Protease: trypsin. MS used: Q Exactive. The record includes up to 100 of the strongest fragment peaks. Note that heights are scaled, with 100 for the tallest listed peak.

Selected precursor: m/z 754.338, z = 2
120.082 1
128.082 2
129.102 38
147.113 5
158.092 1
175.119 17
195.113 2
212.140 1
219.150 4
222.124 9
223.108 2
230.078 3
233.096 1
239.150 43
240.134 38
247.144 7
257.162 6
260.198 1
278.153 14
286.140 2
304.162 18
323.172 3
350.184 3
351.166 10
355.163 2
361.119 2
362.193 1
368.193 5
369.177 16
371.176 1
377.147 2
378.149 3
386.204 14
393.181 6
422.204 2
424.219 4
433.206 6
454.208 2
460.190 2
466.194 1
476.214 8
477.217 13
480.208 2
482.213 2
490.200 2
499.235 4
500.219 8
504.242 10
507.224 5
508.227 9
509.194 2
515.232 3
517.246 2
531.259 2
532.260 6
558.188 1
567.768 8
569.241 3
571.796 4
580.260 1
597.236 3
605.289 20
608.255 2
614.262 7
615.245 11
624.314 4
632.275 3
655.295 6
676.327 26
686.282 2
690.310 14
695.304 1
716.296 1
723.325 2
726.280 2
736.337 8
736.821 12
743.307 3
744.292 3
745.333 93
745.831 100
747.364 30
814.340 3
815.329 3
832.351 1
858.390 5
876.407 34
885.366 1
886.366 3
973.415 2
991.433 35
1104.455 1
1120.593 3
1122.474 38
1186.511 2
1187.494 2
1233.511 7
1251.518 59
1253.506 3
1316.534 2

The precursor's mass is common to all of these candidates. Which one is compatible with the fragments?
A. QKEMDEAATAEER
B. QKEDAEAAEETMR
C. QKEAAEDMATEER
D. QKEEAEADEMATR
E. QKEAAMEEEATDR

Option A. Number of matched b and y ions: 17 for A, 8 for B, 10 for C, 6 for D and 6 for E.

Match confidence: firm
Fragment assignments: 158.092 (y1-NH3) | 175.119 (y1) | 239.150 (b2-H2O) | 240.134 (b2-NH3) | 257.162 (b2) | 304.162 (y2) | 368.193 (b3-H2O) | 369.177 (b3-NH3) | 386.204 (b3) | 433.206 (y3) | 499.235 (b4-H2O) | 500.219 (b4-NH3) | 504.242 (y4) | 517.246 (b4) | 605.289 (y5) | 614.262 (b5-H2O) | 615.245 (b5-NH3) | 632.275 (b5) | 676.327 (y6) | 690.310 (y12²⁺) | 743.307 (b6-H2O) | 744.292 (b6-NH3) | 745.333 (parent-H2O²⁺) | 745.831 (parent-NH3²⁺) | 747.364 (y7) | 814.340 (b7-H2O) | 815.329 (b7-NH3) | 832.351 (b7) | 858.390 (y8-H2O) | 876.407 (y8) | 886.366 (b8-NH3) | 973.415 (y9-H2O) | 991.433 (y9) | 1104.455 (y10-H2O) | 1122.474 (y10) | 1186.511 (b11-H2O) | 1187.494 (b11-NH3) | 1233.511 (y11-H2O) | 1251.518 (y11) | 1316.534 (b12-NH3)